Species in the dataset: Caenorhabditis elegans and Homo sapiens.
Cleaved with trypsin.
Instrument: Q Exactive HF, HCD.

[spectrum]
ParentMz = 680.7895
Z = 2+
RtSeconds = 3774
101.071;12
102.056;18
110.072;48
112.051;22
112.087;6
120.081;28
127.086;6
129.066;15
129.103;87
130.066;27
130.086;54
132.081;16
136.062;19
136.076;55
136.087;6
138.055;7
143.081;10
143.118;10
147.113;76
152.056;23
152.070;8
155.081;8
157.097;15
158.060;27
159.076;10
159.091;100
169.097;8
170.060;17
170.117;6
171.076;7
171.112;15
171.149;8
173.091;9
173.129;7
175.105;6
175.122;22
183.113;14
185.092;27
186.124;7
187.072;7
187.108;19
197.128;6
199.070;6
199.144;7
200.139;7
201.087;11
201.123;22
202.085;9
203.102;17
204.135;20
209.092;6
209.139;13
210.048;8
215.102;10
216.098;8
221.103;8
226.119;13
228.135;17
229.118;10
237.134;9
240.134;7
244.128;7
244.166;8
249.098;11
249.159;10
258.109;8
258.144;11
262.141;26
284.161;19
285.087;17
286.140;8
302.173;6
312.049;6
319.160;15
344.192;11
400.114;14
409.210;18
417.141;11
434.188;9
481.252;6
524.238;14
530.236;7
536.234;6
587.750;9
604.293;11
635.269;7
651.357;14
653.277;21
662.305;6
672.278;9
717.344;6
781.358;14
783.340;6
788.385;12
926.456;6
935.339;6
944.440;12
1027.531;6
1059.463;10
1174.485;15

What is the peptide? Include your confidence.
1. WDDYKEDFDK (0.99)

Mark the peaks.
102.056  Imm-E
120.081  Imm-F
129.103  y_1-H2O
130.086  y_1-NH3
136.076  Imm-Y
147.113  y_1
159.091  Imm-W
244.128  y_2-H2O
262.141  y_2
409.210  y_3
417.141  b_3
524.238  y_4
530.236  y_8++
536.234  internal-DYKE
587.750  y_9++
635.269  y_5-H2O
653.277  y_5
672.278  parent-NH3++
935.339  b_7-NH3
944.440  y_7
1059.463  y_8
1174.485  y_9